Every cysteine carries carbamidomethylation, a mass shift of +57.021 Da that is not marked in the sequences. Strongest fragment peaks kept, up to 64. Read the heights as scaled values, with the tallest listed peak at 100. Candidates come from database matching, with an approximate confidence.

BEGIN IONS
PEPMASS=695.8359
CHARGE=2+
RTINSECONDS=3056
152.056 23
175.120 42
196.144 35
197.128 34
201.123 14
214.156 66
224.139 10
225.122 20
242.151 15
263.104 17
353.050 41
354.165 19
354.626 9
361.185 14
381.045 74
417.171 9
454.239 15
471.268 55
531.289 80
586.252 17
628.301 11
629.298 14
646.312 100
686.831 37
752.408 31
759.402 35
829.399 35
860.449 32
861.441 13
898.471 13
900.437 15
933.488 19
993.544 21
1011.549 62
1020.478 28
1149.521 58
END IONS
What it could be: {"QIECTIN[+0.9840]GLGER": "very strong, 99%"}
Elemental formula: C56H95N17O22S | Monoisotopic mass: 1389.6558 Da | Error: +1.0 ppm | Share of listed intensity explained: 51% | Cleavages seen: 8 of 11 | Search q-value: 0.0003 | Taxon: Cupriavidus metallidurans | Residues the ladder does not order: Q1-I2, G8-L9, G10-E11
Ion assignments:
  175.120 y1 +R
  361.185 y3 +GE
  531.289 y5 +GL
  646.312 y6 +N[+0.9840]
  759.402 y7 +I
  860.449 y8 +T
  1020.478 y9 +C
  1149.521 y10 +E
  242.151 b2 +QI
  628.301 y6-H2O
  629.298 y6-NH3
  224.139 b2-H2O
  225.122 b2-NH3
  354.165 b3-NH3
  214.156 a2
  686.831 precursor-H2O 2+

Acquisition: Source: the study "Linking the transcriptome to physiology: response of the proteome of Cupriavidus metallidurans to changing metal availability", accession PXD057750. Sampled organism(s): Cupriavidus metallidurans CH34. The enzyme used for digestion was trypsin. MS instrument: Orbitrap Exploris 480 | fragmentation: HCD.